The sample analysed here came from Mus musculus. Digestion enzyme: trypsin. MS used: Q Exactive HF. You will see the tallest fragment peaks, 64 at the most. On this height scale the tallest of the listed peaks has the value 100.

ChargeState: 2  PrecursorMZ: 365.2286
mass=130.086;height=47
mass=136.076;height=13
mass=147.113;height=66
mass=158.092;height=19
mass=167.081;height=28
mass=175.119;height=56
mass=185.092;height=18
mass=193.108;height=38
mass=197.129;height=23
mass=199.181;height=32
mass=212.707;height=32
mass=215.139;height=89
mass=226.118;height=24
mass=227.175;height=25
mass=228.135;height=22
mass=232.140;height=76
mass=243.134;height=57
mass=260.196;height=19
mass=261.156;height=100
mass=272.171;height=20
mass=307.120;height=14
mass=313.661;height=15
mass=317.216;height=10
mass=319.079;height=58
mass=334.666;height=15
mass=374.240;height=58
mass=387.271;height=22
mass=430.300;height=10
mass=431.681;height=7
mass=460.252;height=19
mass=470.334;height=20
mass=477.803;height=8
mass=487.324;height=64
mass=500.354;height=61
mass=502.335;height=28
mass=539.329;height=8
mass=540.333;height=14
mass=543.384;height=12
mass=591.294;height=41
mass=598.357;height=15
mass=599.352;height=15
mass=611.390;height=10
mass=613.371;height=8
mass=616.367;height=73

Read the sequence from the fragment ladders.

Since the precursor at m/z 365.2286 has charge 2+, its neutral mass is 728.443 Da.

The y-ion series, read from the C-terminus, with a start of 19.018 (water plus a proton):
y1 147.113: +128.095 = K
y2 260.196: +113.083 = L/I
y3 317.216: +57.020 = G
y4 430.300: +113.084 = L/I
y5 487.324: +57.024 = G
y6 616.367: +129.043 = E
Subtracting the last y ion from MH+: 113.08 = L/I

The matching sequence is LEGLGIK, which has a calculated mass of 728.443 Da. These steps cannot tell L from I.

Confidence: strong, 90%
Alternatives: LELVAGK (very weak, 10%)
Identified fragments (first sequence):
147.113 → y(1) +K
260.196 → y(2) +I
317.216 → y(3) +G
430.300 → y(4) +L
487.324 → y(5) +G
616.367 → y(6) +E
243.134 → b(2) +LE
130.086 → y(1)-NH3
598.357 → y(6)-H2O
215.139 → a(2)
228.135 → internal GLG